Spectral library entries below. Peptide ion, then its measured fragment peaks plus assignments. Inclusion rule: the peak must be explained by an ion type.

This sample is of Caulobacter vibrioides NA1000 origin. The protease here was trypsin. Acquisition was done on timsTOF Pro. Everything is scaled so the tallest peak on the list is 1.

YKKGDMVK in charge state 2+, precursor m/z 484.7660
275.14 = 0.03 <y5(2+)>
292.17 = 0.03 <b2>
301.15 = 0.05 <int. KGD>
304.10 = 0.06 <int. GDM>
377.22 = 0.07 <y3>
420.26 = 0.03 <b3>
429.24 = 0.03 <int. KKGD>
432.19 = 0.07 <int. KGDM>
475.76 = 0.05 <precursor-H2O(2+)>
531.26 = 0.13 <y5-H2O>
549.27 = 0.39 <y5>
574.29 = 0.02 <b5-H2O>
592.31 = 0.07 <b5>
659.36 = 0.15 <y6-H2O>
660.33 = 0.05 <y6-NH3>
677.36 = 0.97 <y6>
794.42 = 0.02 <a7>
805.46 = 0.34 <y7>
822.42 = 0.20 <b7>
968.52 = 1.00 <precursor>
ID confidence: 0.99

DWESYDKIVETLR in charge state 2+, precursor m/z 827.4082
274.12 = 0.01 <a2>
302.11 = 0.01 <b2>
431.15 = 0.02 <b3>
518.29 = 0.02 <y4>
617.36 = 0.03 <y5>
730.45 = 0.02 <y6>
858.54 = 0.02 <y7>
973.57 = 0.02 <y8>
1136.63 = 0.01 <y9>
1223.65 = 0.01 <y10>
1352.71 = 0.02 <y11>
1538.81 = 0.03 <y12>
1653.81 = 1.00 <precursor>
ID confidence: 0.99

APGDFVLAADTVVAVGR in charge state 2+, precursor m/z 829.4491
232.14 = 0.04 <y2>
270.11 = 0.03 <int. PGD>
460.22 = 0.03 <a5>
488.21 = 0.07 <b5>
501.32 = 0.03 <y5>
516.24 = 0.06 <int. PGDFV>
559.29 = 0.06 <a6>
587.28 = 0.12 <b6>
672.37 = 0.05 <a7>
700.36 = 0.12 <b7>
701.42 = 0.03 <y7>
771.40 = 0.05 <b8>
816.46 = 0.07 <y8>
887.49 = 0.10 <y9>
958.53 = 0.21 <y10>
1071.61 = 0.11 <y11>
1170.69 = 0.08 <y12>
1586.85 = 0.09 <y16>
1657.89 = 1.00 <precursor>
ID confidence: 0.99